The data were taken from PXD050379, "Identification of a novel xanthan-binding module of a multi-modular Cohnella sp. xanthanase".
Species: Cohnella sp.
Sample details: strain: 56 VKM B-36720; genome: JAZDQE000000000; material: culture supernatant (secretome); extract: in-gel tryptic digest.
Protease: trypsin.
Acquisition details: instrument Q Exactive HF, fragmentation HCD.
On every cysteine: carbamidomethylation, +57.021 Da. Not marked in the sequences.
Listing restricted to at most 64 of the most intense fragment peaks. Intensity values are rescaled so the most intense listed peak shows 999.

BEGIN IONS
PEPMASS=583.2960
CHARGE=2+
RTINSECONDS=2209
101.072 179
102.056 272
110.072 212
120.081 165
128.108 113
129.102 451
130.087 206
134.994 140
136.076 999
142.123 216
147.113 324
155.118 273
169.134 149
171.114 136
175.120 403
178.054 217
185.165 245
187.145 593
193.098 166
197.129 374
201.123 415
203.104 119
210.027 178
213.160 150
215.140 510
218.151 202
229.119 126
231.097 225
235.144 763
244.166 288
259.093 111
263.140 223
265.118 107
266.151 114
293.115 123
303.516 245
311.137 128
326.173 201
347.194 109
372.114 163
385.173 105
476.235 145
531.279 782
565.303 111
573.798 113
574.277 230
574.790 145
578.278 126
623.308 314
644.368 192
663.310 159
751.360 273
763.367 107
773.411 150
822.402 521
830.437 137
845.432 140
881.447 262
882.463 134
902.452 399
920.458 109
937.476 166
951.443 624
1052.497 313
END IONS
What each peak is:
951.443,y8
187.145,a2
822.402,y7
215.140,b2
129.102,y1-H2O
201.123,y2-NH3
197.129,b2-H2O
147.113,y1
623.308,y5
1052.497,y9
751.360,y6
102.056,E immonium
130.087,y1-NH3
218.151,y2
326.173,b3-H2O
101.072,Q immonium
120.081,F immonium
476.235,y4
347.194,y3
Interpretation: LTEAQFEEAK, 99%
Modifications: none
Chemical formula: C51H80N12O19
Monoisotopic mass: 1164.5663 Da
Matched intensity: 38%
Protein match: 2-oxoglutarate dehydrogenase E1 component (odhA, A0ABT6TET2)
Protein positions: 506-515
Measured neutral mass: 1164.577 Da
Order not shown by the fragments: none